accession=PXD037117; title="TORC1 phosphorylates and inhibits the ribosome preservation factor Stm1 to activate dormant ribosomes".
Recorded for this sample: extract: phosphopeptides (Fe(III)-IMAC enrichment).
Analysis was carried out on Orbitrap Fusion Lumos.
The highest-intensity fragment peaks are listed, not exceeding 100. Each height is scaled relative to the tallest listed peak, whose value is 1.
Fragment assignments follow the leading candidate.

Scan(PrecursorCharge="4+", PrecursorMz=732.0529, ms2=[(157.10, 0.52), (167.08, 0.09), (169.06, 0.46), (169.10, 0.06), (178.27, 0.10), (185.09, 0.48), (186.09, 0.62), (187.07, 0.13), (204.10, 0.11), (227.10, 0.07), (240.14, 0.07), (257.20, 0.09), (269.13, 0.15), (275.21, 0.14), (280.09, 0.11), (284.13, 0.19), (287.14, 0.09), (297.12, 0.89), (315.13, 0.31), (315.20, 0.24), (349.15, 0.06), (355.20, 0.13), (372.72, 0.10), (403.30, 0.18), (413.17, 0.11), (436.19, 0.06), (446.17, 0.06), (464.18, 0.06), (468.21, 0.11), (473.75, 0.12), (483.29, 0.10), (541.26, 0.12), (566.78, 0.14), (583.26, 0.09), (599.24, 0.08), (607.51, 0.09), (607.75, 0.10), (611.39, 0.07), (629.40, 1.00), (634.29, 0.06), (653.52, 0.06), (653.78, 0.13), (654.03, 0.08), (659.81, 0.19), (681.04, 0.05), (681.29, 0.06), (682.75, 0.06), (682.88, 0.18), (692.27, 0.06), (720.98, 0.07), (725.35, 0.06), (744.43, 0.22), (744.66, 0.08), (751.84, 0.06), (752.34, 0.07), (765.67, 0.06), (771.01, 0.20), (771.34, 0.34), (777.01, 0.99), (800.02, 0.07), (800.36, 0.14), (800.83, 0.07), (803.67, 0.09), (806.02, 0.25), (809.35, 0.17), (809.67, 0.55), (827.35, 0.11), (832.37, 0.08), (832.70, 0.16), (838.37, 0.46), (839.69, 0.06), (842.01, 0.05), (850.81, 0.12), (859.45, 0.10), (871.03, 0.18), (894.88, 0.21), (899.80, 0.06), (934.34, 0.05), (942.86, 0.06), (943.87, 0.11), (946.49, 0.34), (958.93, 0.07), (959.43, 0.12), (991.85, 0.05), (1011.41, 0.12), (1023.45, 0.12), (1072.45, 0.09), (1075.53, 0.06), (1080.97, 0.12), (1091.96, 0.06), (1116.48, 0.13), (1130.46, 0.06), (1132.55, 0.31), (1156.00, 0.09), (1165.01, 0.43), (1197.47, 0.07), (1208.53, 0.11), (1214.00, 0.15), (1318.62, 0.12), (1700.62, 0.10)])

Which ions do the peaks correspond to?
y_2 +KK: 275.21
y_3 +K: 403.30
y_5 +PE: 629.40
y_5^2: 315.20
y_6 +D: 744.43
y_6^2: 372.72
y_7 +D: 859.45
y_8 +S: 946.49
y_8^2: 473.75
y_9 +E: 1075.53
y_10 +G: 1132.55
y_10^2: 566.78
y_12 +GE: 1318.62
y_12^2: 659.81
y_14^2 +S[Phospho]D: 800.83
y_17^2 +GND: 943.87
y_19^2 +EK: 1072.45
y_22^2 +PAD: 1214.00
y_22^3: 809.67
y_24^3 +PS: 871.03
y_24^4: 653.52
b_2 +EG: 187.07
b_3 +Q: 315.13
y_2-18: 257.20
y_5-18: 611.39
y_14-98^2: 751.84
y_15-98^2: 809.35
y_17-98^2: 894.88
y_18-98^2: 958.93
y_19-98^2: 1023.45
y_20-98^2: 1080.97
y_21-98^2: 1116.48
y_22-98^2: 1165.01
y_23-98^2: 1208.53
b_2-18: 169.06
b_3-18: 297.12
a_3: 287.14
int(PS-28): 157.10
int(PS-18): 167.08
int(PA): 169.10
int(PS): 185.09
int(GQ): 186.09
int(PE): 227.10
int(PAD): 284.13
int(PEK): 355.20
int(PADE): 413.17
int(PSPAD): 468.21
int(PEKK): 483.29
int(PADEK): 541.26
y_24^4 iso1: 653.78
y_24^4 iso2: 654.03
y_14-98^2 iso1: 752.34
y_18-98^2 iso1: 959.43

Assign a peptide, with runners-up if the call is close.
EGQPSPADEKGNDS[Phospho]DGEGESDDPEKKK
Reliability: firm, 99%